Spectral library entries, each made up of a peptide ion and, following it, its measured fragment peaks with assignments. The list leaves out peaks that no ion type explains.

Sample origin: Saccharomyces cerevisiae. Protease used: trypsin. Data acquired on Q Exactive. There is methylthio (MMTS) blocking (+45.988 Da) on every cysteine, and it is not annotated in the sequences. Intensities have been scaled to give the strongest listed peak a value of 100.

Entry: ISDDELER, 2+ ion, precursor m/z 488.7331
86.097 : 100 "imm L/I"
173.128 : 13 "a(2)"
175.118 : 18 "y(1)"
201.123 : 8 "b(2)"
661.310 : 4 "y(5)"
776.339 : 6 "y(6)"
863.366 : 20 "y(7)"
Confidence: 99%